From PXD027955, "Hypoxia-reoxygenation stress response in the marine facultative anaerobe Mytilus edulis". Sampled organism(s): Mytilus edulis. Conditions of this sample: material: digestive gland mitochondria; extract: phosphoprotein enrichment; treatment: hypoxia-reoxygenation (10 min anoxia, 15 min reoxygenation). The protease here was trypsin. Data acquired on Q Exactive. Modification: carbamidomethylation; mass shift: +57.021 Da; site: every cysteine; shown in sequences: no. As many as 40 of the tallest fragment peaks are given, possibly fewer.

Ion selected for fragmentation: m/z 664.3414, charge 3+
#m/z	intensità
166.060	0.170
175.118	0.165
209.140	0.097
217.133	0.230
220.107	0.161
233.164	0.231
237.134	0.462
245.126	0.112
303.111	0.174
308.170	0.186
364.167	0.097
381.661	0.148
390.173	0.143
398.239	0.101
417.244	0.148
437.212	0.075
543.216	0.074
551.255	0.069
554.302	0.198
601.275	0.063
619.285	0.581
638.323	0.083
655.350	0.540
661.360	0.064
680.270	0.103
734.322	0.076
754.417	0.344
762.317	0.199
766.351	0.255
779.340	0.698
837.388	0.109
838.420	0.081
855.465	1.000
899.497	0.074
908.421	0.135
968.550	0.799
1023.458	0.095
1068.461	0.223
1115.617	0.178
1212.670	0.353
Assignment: VHAENNNPFLTVTHLER, 99%
Formula: C87H135N27O27; Precursor error: +0.1 ppm; Intensity explained: 70%; Measured neutral mass: 1990.002 Da
Identified fragments: 175.118 = y1, 417.244 = y3, 554.302 = y4, 655.350 = y5, 754.417 = y6, 855.465 = y7, 968.550 = y8, 1115.617 = y9, 1212.670 = y10, 237.134 = b2, 308.170 = b3, 437.212 = b4, 551.255 = b5, 779.340 = b7, 390.173 = b7 2+, 1023.458 = b9, 638.323 = y5-NH3, 762.317 = b7-NH3, 381.661 = b7-NH3 2+, 209.140 = a2, 217.133 = PF-CO internal, 245.126 = PF internal
Probable second peptide in the scan: FICAAFPSACGK/2 at m/z 664.81, with 619.285 = y6, 766.351 = y7, 837.388 = y8, 908.421 = y9, 1068.461 = y10